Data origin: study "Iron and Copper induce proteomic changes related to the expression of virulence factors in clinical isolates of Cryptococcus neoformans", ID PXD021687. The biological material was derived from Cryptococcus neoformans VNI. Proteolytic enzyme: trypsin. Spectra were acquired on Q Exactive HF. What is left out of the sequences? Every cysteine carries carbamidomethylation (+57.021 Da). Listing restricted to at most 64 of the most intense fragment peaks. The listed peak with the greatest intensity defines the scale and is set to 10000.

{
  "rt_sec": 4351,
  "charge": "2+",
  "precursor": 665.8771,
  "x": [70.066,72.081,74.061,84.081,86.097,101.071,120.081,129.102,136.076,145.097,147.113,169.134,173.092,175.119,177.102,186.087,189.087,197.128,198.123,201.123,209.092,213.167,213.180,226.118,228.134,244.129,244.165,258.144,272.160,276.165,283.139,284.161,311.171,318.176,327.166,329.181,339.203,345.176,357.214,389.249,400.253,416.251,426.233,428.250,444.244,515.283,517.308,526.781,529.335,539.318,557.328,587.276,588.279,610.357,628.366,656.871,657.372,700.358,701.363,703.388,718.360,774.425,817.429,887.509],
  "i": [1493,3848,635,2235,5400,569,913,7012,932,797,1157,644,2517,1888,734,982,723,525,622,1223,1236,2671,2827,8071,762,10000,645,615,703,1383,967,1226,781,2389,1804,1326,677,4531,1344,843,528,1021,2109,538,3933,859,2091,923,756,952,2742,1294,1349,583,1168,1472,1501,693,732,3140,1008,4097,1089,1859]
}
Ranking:
#1 DKTVIAWQLTR | 99%
Mods: none; Molecular formula: C60H99N17O17; Precursor error: -0.6 ppm; Protein: Guanine nucleotide-binding protein subunit beta-like protein (CNAG_05465, J9W3X8); Position in protein: 37-47; Precursor neutral mass: 1329.740 Da
Labelled peaks:
175.119,y1
276.165,y2
389.249,y3
517.308,y4
703.388,y5
774.425,y6
887.509,y7
244.129,b2
345.176,b3
444.244,b4
557.328,b5
628.366,b6
226.118,b2-H2O
327.166,b3-H2O
426.233,b4-H2O
539.318,b5-H2O
610.357,b6-H2O
416.251,a4
529.335,a5
656.871,prec-H2O++
201.123,int. TV
72.081,imm. V
74.061,imm. T
84.081,imm. K-NH3
86.097,imm. L/I
101.071,imm. Q
657.372,prec-H2O++ M+1